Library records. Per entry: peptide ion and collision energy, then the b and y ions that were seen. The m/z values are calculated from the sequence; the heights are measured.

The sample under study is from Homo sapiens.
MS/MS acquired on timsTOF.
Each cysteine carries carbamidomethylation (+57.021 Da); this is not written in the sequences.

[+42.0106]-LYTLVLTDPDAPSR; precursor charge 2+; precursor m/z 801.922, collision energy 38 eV
(319.17, 539) [b2];
(359.20, 347) [y3];
(420.21, 999) [b3];
(430.24, 326) [y4];
(533.30, 563) [b4];
(545.27, 485) [y5];
(632.37, 981) [b5];
(642.32, 602) [y6];
(745.45, 103) [b6];
(757.35, 376) [y7];
(846.50, 195) [b7];
(858.40, 439) [y8];
(961.52, 110) [b8];
(971.48, 503) [y9];
(1058.58, 237) [b9];
(1070.55, 337) [y10];
(1173.60, 312) [b10];
(1183.63, 156) [y11];
(1284.68, 244) [y12]

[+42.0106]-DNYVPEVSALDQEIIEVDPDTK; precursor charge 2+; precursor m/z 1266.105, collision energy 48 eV
(272.09, 340) [b2];
(435.15, 999) [b3];
(460.24, 835) [y4];
(534.22, 392) [b4];
(575.27, 188) [y5];
(674.34, 408) [y6];
(803.38, 248) [y7];
(859.38, 164) [b7];
(916.46, 176) [y8];
(946.42, 216) [b8];
(1130.54, 200) [b10];
(1158.59, 296) [y10];
(1286.65, 180) [y11];
(1514.76, 232) [y13]

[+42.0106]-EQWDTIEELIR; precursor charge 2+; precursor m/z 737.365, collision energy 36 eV
(288.20, 168) [y2];
(300.12, 915) [b2];
(401.29, 173) [y3];
(486.20, 322) [b3];
(530.33, 229) [y4];
(601.23, 369) [b4];
(659.37, 999) [y5];
(702.27, 345) [b5];
(772.46, 873) [y6];
(815.36, 159) [b6];
(873.50, 574) [y7];
(988.53, 990) [y8];
(1174.61, 784) [y9]

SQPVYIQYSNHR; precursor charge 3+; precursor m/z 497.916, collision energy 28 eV
(216.10, 337) [b2];
(313.15, 277) [b3];
(402.69, 543) [y6^2];
(426.22, 391) [y3];
(513.25, 988) [y4];
(540.76, 521) [y8^2];
(590.30, 614) [y9^2];
(638.83, 602) [y10^2];
(659.31, 239) [b11^2];
(676.32, 999) [y5];
(702.85, 532) [y11^2];
(804.37, 353) [y6];
(917.46, 413) [y7];
(1080.52, 538) [y8];
(1179.59, 304) [y9]

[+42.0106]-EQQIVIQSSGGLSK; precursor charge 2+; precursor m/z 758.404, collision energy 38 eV
(300.12, 999) [b2];
(428.18, 632) [b3];
(461.27, 717) [y5];
(541.26, 538) [b4];
(548.30, 717) [y6];
(635.34, 811) [y7];
(640.33, 495) [b5];
(753.41, 640) [b6];
(763.39, 572) [y8];
(876.48, 879) [y9];
(975.55, 495) [y10];
(1216.69, 470) [y12]

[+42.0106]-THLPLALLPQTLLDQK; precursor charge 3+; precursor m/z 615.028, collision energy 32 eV
(275.17, 345) [y2];
(390.20, 377) [y3];
(394.21, 553) [b3];
(423.24, 468) [y7^2];
(471.77, 999) [y8^2];
(491.26, 255) [b4];
(503.28, 526) [y4];
(604.35, 361) [b5];
(616.37, 287) [y5];
(675.38, 600) [b6];
(717.41, 207) [y6];
(781.98, 547) [y14^2];
(788.47, 595) [b7];
(845.47, 181) [y7];
(901.55, 404) [b8];
(942.53, 632) [y8];
(1055.61, 255) [y9]

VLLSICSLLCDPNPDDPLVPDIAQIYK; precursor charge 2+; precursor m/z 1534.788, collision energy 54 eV
(622.36, 764) [y5];
(735.44, 999) [y6];
(947.52, 512) [y8];
(1159.62, 470) [b10];
(1256.72, 311) [y11];
(1274.65, 470) [b11]

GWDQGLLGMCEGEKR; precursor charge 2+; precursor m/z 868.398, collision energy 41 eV
(487.19, 969) [b4];
(489.28, 775) [y4];
(618.32, 388) [y5];
(657.30, 403) [b6];
(770.38, 760) [b7];
(778.35, 552) [y6];
(966.41, 999) [y8];
(1079.50, 969) [y9];
(1118.48, 671) [b10];
(1192.58, 492) [y10];
(1249.60, 775) [y11]

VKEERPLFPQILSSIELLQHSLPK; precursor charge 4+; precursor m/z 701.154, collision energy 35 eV
(291.17, 760) [y5^2];
(357.21, 301) [b3];
(444.28, 340) [y4];
(500.28, 999) [b8^2];
(581.34, 726) [y5];
(589.35, 806) [y10^2];
(612.84, 664) [b10^2];
(632.87, 482) [y11^2];
(642.36, 159) [b5];
(676.38, 806) [y12^2];
(709.40, 216) [y6];
(732.92, 619) [y13^2];
(812.96, 284) [b14^2];
(822.48, 426) [y7];
(852.49, 284) [b7];
(853.50, 307) [y15^2];
(902.02, 392) [y16^2];
(934.02, 619) [b16^2];
(935.57, 272) [y8];
(999.56, 590) [b8];
(1064.61, 488) [y9];
(1096.61, 193) [b9];
(1177.69, 250) [y10];
(1224.67, 437) [b10];
(1337.76, 221) [b11];
(1351.76, 471) [y12];
(1351.77, 443) [y23^2]

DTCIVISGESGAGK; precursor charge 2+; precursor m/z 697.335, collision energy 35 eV
(217.08, 271) [b2];
(332.19, 336) [y4];
(377.11, 351) [b3];
(419.22, 446) [y5];
(490.20, 206) [b4];
(589.27, 507) [b5];
(605.29, 534) [y7];
(692.32, 294) [y8];
(702.35, 183) [b6];
(789.38, 526) [b7];
(805.41, 701) [y9];
(904.47, 999) [y10];
(1017.56, 164) [y11];
(1119.50, 248) [b11];
(1177.59, 347) [y12]